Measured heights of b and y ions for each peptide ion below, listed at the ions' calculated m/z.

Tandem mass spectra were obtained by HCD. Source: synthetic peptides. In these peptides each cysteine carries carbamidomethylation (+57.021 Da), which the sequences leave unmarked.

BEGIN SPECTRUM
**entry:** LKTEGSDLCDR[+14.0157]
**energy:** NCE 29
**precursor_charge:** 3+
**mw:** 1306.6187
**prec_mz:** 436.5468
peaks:
mz 189.13 intens 17 "y1"
mz 232.60 intens 5 "y3^2"
mz 242.19 intens 5 "b2"
mz 289.14 intens 5 "y4^2"
mz 304.16 intens 26 "y2"
mz 343.23 intens 2 "b3"
mz 366.18 intens 5 "b7^2"
mz 464.19 intens 100 "y3"
mz 472.28 intens 3 "b4"
mz 529.30 intens 1 "b5"
mz 577.28 intens 24 "y4"
mz 597.77 intens 5 "y10^2"
mz 616.33 intens 2 "b6"
mz 692.30 intens 11 "y5"
mz 731.36 intens 30 "b7"
mz 779.34 intens 1 "y6"
mz 836.36 intens 4 "y7"
mz 844.44 intens 2 "b8"
END SPECTRUM

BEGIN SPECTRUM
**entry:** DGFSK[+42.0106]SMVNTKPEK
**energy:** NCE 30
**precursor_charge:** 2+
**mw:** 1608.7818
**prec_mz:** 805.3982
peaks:
mz 147.11 intens 14 "y1"
mz 173.06 intens 3 "b2"
mz 276.16 intens 8 "y2"
mz 320.12 intens 25 "b3"
mz 373.21 intens 90 "y3"
mz 407.16 intens 9 "b4"
mz 501.30 intens 15 "y4"
mz 577.26 intens 8 "b5"
mz 602.32 intens 22 "y10^2"
mz 645.84 intens 33 "y11^2"
mz 664.29 intens 7 "b6"
mz 716.39 intens 32 "y6"
mz 719.37 intens 15 "y12^2"
mz 747.88 intens 15 "y13^2"
mz 795.33 intens 4 "b7"
mz 815.46 intens 27 "y7"
mz 894.40 intens 8 "b8"
mz 946.50 intens 25 "y8"
mz 1033.53 intens 100 "y9"
mz 1109.49 intens 11 "b10"
mz 1203.64 intens 24 "y10"
mz 1290.67 intens 26 "y11"
mz 1463.68 intens 2 "b13"
END SPECTRUM

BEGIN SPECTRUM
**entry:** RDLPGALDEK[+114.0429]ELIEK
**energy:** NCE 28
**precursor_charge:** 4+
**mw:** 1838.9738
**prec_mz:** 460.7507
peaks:
mz 147.11 intens 16 "y1"
mz 241.64 intens 4 "b4^2"
mz 270.15 intens 3 "b5^2"
mz 272.14 intens 38 "b2"
mz 276.16 intens 20 "y2"
mz 305.67 intens 3 "b6^2"
mz 385.22 intens 100 "b3"
mz 389.24 intens 19 "y3"
mz 410.89 intens 2 "y9^3"
mz 437.26 intens 6 "y6^2"
mz 485.93 intens 8 "y12^3"
mz 501.78 intens 5 "y7^2"
mz 539.29 intens 57 "b5"
mz 559.29 intens 21 "y8^2"
mz 610.33 intens 49 "b6"
mz 615.83 intens 22 "y9^2"
mz 631.37 intens 17 "y5"
mz 651.35 intens 11 "y10^2"
mz 669.84 intens 2 "b11^2"
mz 679.86 intens 23 "y11^2"
mz 723.41 intens 4 "b7"
mz 728.39 intens 13 "y12^2"
mz 838.44 intens 2 "b8"
mz 873.50 intens 7 "y6"
mz 967.48 intens 2 "b9"
mz 1002.55 intens 4 "y7"
mz 1117.57 intens 10 "y8"
END SPECTRUM

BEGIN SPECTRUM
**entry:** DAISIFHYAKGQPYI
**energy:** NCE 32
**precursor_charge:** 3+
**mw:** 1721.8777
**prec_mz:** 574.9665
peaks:
mz 132.10 intens 50 "y1"
mz 187.07 intens 87 "b2"
mz 295.17 intens 25 "y2"
mz 300.16 intens 21 "b3"
mz 387.19 intens 8 "b4"
mz 392.22 intens 94 "y3"
mz 500.27 intens 6 "b5"
mz 538.78 intens 58 "y9^2"
mz 612.31 intens 38 "y10^2"
mz 647.34 intens 23 "b6"
mz 666.34 intens 6 "b12^2"
mz 668.86 intens 12 "y11^2"
mz 705.39 intens 10 "y6"
mz 712.37 intens 100 "y12^2"
mz 768.91 intens 52 "y13^2"
mz 776.43 intens 25 "y7"
mz 796.40 intens 4 "b14^2"
mz 804.43 intens 4 "y14^2"
mz 939.49 intens 33 "y8"
mz 1018.50 intens 4 "b9"
mz 1076.55 intens 17 "y9"
mz 1146.59 intens 10 "b10"
END SPECTRUM

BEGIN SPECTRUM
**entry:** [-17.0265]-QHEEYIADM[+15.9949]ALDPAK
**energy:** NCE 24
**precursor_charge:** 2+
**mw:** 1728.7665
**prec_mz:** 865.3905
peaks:
mz 147.11 intens 9 "y1"
mz 218.15 intens 4 "y2"
mz 249.10 intens 34 "b2"
mz 315.20 intens 88 "y3"
mz 378.14 intens 36 "b3"
mz 430.23 intens 30 "y4"
mz 507.18 intens 72 "b4"
mz 543.31 intens 7 "y5"
mz 614.35 intens 9 "y6"
mz 670.25 intens 100 "b5"
mz 741.35 intens 2 "y13^2"
mz 756.82 intens 2 "b13^2"
mz 761.39 intens 16 "y7"
mz 783.33 intens 53 "b6"
mz 854.37 intens 20 "b7"
mz 876.41 intens 33 "y8"
mz 947.45 intens 97 "y9"
mz 969.39 intens 14 "b8"
mz 1060.53 intens 50 "y10"
mz 1116.43 intens 7 "b9"
mz 1187.47 intens 11 "b10"
mz 1223.60 intens 34 "y11"
mz 1300.55 intens 14 "b11"
mz 1352.64 intens 17 "y12"
mz 1415.58 intens 36 "b12"
mz 1481.68 intens 9 "y13"
mz 1583.67 intens 3 "b14"
END SPECTRUM

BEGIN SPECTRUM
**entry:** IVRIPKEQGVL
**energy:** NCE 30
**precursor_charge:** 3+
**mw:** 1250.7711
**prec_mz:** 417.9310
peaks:
mz 132.10 intens 100 "y1"
mz 213.16 intens 17 "b2"
mz 231.17 intens 4 "y2"
mz 241.68 intens 3 "b4^2"
mz 290.20 intens 2 "b5^2"
mz 354.25 intens 3 "b6^2"
mz 369.26 intens 45 "b3"
mz 418.77 intens 12 "b7^2"
mz 482.34 intens 49 "b4"
mz 482.80 intens 14 "b8^2"
mz 511.31 intens 39 "b9^2"
mz 520.32 intens 4 "y9^2"
mz 560.85 intens 13 "b10^2"
mz 569.85 intens 13 "y10^2"
mz 579.40 intens 9 "b5"
mz 707.49 intens 16 "b6"
mz 836.54 intens 7 "b7"
mz 964.59 intens 4 "b8"
mz 1021.62 intens 1 "b9"
END SPECTRUM